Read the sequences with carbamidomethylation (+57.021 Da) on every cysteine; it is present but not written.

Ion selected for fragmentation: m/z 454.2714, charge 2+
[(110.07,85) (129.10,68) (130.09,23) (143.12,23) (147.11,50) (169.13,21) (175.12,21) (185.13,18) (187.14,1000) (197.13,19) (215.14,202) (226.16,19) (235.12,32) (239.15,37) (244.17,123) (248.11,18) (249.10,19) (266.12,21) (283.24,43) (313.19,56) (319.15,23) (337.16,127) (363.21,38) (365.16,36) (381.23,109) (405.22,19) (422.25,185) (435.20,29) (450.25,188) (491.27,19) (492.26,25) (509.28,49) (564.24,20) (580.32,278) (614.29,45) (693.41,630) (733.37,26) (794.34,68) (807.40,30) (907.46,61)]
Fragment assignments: 147.11 [y1 +K], 244.17 [y2 +P], 381.23 [y3 +H], 509.28 [y4 +Q], 580.32 [y5 +A], 693.41 [y6 +I], 215.14 [b2 +TI], 129.10 [y1-18], 130.09 [y1-17], 226.16 [y2-18], 363.21 [y3-18], 491.27 [y4-18], 492.26 [y4-17], 197.13 [b2-18], 187.14 [a2], 185.13 [int(IA)], 235.12 [int(HP)], 266.12 [int(QH)], 313.19 [int(IAQ)], 337.16 [int(AQH)], 450.25 [int(IAQH)], 110.07 [imm H]
Match: TIIAQHPK
Chance of being right: 99%
Next best: none
Mods: none
Monoisotopic mass: 906.5287 Da
Backbone bonds with an ion: 6 of 7
Residues whose order the peaks leave open: T1-I2

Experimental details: Conditions of this sample: organism: Cuerna striata; material: spermatostyles (pooled from several males); extract: SDS-PAGE gel slice, in-gel tryptic digest; fraction: gel slice 2. Proteolytic enzyme: trypsin. The peptides were measured on Orbitrap Fusion Lumos.